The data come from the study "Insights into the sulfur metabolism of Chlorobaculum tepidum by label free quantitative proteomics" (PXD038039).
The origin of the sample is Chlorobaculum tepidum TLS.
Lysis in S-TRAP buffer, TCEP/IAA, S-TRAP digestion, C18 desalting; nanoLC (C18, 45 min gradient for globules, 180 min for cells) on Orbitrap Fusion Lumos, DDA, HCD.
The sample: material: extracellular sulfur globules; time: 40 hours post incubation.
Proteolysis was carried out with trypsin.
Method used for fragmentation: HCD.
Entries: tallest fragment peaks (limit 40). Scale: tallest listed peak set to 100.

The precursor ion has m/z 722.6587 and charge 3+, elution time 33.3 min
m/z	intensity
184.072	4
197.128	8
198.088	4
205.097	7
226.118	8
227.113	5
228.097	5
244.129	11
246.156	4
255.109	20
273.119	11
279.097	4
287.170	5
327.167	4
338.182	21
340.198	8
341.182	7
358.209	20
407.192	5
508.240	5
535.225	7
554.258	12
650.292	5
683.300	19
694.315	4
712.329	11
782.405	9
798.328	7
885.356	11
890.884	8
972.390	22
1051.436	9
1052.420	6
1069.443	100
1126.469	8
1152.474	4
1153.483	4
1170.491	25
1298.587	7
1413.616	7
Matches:
#1 AGSGIGFYDKTPSSDESEYR: 99%
Chemical formula: C93H136N24O36
Matched intensity: 74%
Backbone bonds with an ion: 12 of 19
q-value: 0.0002
Source protein: Ferric siderophore receptor, putative, TonB receptor family (CT1953, Q8KB41)
Protein positions: 261-280
Precursor neutral mass: 2164.954 Da
Residues whose order the peaks leave open: A1-G4, G6-Y8, S17-E18, Y19-R20
Interpreted peaks:
184.072	4	?
197.128	8	?
198.088	4	b3-H2O
205.097	7	internal GF
226.118	8	?
227.113	5	?
228.097	5	?
244.129	11	internal DK
246.156	4	?
255.109	20	b4-H2O
273.119	11	b4
279.097	4	internal YD
287.170	5	?
327.167	4	?
338.182	21	y2
340.198	8	?
341.182	7	?
358.209	20	?
407.192	5	internal YDK
508.240	5	internal YDKT
535.225	7	y9(2+)
554.258	12	y4
650.292	5	?
683.300	19	y5
694.315	4	?
712.329	11	?
782.405	9	?
798.328	7	y6
885.356	11	y7
890.884	8	y15(2+)
972.390	22	y8
1051.436	9	y9-H2O
1052.420	6	y9-NH3
1069.443	100	y9
1126.469	8	?
1152.474	4	y10-H2O
1153.483	4	y10-H2O 13C
1170.491	25	y10
1298.587	7	y11
1413.616	7	y12